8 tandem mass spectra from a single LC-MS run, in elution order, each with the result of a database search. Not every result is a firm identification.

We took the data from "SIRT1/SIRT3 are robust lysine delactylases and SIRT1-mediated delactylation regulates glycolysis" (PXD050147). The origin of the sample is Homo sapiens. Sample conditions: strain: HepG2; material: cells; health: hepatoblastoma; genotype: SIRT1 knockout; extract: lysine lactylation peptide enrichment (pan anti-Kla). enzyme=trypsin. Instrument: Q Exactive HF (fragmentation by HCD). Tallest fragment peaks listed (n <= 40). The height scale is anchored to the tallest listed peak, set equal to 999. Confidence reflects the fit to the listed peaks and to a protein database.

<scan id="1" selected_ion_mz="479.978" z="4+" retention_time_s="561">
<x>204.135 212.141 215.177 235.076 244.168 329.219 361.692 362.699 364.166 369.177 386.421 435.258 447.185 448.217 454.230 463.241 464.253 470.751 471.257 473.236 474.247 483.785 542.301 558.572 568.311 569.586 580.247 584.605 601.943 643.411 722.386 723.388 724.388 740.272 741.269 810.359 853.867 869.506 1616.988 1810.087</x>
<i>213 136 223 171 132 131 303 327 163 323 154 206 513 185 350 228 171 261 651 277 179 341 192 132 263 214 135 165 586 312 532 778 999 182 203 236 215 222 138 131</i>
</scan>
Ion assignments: y(2) = 204.135 | y(3) = 364.166 | y(5) = 580.247 | y(6) = 740.272 | y(13)++ = 810.359 | y(14)++ = 853.867 | y(14)+++ = 569.586 | y(15)+++ = 601.943
Call: LPSSK[+72.0211]EKPTHC[+57.0215]SEC[+57.0215]GK
Estimated probability: 0.25
Also possible: LPSSKEK[+72.0211]PTHC[+57.0215]SEC[+57.0215]GK [0.10]
The site of the modification is ambiguous.

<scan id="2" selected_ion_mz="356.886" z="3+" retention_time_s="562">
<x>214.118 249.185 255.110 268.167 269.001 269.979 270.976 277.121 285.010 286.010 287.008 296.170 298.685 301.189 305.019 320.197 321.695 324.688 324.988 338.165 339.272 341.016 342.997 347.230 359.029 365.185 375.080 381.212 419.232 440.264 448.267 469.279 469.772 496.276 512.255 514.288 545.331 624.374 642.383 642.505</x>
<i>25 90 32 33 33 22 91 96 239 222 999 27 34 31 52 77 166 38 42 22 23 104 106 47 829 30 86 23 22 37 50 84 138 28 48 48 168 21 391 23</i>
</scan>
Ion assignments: y(2) = 347.230 | y(4) = 545.331 | y(5) = 642.383 | y(5)++ = 321.695 | y(5)-H2O = 624.374 | y(8)-H2O++ = 469.279 | y(8)-NH3++ = 469.772 | internal-PPTK[+72.0211] = 496.276
Call: LQGKPPTK[+72.0211]K
Estimated probability: 0.35
Also possible: none found

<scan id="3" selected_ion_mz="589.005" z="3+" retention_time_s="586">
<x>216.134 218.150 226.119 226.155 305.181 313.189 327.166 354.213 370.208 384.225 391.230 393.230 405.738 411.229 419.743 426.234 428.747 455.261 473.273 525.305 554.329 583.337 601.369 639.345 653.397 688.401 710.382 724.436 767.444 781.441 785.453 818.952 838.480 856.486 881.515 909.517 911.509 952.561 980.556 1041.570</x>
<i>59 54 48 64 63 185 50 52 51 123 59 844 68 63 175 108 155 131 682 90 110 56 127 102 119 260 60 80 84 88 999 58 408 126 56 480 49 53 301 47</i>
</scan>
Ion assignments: y(2) = 218.150 | y(3) = 305.181 | y(5) = 473.273 | y(6) = 601.369 | y(7) = 688.401 | y(8) = 785.453 | y(8)++ = 393.230 | y(9) = 856.486 | y(9)++ = 428.747 | y(12) = 1041.570 | y(17)++ = 818.952 | b(2) = 226.155 | b(3) = 354.213 | b(4) = 554.329 | b(5) = 653.397 | b(6) = 724.436 | b(7)++ = 391.230 | b(8) = 838.480 | b(8)++ = 419.743 | b(9) = 909.517 | b(9)++ = 455.261 | b(10) = 980.556 | y(8)-H2O = 767.444 | y(8)-H2O++ = 384.225 | b(8)-NH3++ = 411.229 | a(9) = 881.515 | a(10) = 952.561 | internal-SK = 216.134 | internal-PQ = 226.119 | internal-PSK = 313.189 | internal-AAPS = 327.166 | internal-PQK[+72.0211] = 426.234 | internal-PQK[+72.0211]V = 525.305
Call: KPQK[+72.0211]VAGGAAPSKPASAK
Estimated probability: 0.70
Also possible: none found

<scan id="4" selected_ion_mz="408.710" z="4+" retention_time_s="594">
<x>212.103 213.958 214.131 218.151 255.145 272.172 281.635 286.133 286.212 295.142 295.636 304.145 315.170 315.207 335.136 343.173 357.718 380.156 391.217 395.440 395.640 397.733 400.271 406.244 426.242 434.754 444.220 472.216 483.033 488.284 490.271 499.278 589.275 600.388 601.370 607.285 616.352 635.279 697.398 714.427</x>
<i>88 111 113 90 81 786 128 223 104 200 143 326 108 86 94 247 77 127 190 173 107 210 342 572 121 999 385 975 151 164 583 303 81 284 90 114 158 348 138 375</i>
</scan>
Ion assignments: y(2) = 272.172 | y(3) = 400.271 | y(4) = 600.388 | y(5) = 714.427 | y(5)++ = 357.718 | y(6)++ = 406.244 | y(7)++ = 434.754 | y(8)++ = 499.278 | b(2) = 214.131 | b(3) = 343.173 | b(4) = 472.216 | b(5) = 635.279 | y(2)-NH3 = 255.145 | y(5)-NH3 = 697.398 | y(6)-NH3++ = 397.733 | y(7)-NH3++ = 426.242 | y(8)-H2O++ = 490.271 | a(4) = 444.220 | a(5) = 607.285 | internal-PN = 212.103
Call: GREEYEGPNK[+72.0211]KPR
Estimated probability: 0.70
Also possible: none found

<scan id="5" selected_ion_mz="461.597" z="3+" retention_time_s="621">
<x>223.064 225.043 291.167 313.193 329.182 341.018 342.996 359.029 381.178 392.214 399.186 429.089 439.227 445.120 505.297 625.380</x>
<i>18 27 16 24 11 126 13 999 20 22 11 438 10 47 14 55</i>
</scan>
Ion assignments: y(5) = 625.380 | y(5)++ = 313.193 | b(2) = 329.182 | b(3)-H2O = 439.227
Call: K[+72.0211]QQTTVPQKPR
Estimated probability: 0.40
Also possible: none found

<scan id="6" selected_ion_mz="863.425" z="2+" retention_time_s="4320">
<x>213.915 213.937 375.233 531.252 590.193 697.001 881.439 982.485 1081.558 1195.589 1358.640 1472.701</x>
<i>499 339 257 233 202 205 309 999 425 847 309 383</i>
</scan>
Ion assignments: y(2) = 375.233 | y(6) = 881.439 | y(7) = 982.485 | y(8) = 1081.558 | y(9) = 1195.589 | y(10) = 1358.640 | y(11) = 1472.701 | b(5) = 531.252
Call: GPVNYNVTTEFEK[+72.0211]R
Estimated probability: 0.90
Also possible: none found

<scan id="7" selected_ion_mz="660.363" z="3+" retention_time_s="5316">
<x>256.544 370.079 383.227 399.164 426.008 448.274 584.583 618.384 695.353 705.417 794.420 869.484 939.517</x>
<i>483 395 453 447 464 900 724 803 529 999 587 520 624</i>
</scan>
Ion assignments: y(3) = 448.274 | y(5) = 618.384 | y(6) = 705.417 | y(8) = 939.517 | b(6)-NH3 = 695.353 | b(7)-NH3 = 794.420
Call: QLYHLGVVEAYSGLTK[+72.0211]K as its M+1 isotope
Estimated probability: 0.35
Also possible: none found

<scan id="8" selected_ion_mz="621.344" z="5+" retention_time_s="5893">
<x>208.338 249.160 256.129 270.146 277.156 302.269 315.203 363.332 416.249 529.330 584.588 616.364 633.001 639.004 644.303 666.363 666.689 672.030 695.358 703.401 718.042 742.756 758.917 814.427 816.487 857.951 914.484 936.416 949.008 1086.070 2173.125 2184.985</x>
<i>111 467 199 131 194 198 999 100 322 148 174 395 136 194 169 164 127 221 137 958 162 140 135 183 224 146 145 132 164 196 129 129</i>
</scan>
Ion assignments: y(3) = 315.203 | y(4) = 416.249 | y(5) = 529.330 | y(6) = 616.364 | y(7) = 703.401 | y(8) = 816.487 | b(2) = 277.156 | b(5) = 644.303 | b(14)++ = 814.427 | b(15)++ = 914.484 | b(16)+++ = 639.004 | b(17)+++ = 672.030 | b(16)-H2O++ = 949.008 | b(19)-NH3++ = 1086.070 | a(2) = 249.160 | internal-TPA = 270.146
Call: YLETHPRPPKPDPVK[+72.0211]SVSSVLSSLTPAK
Estimated probability: 0.40
Also possible: none found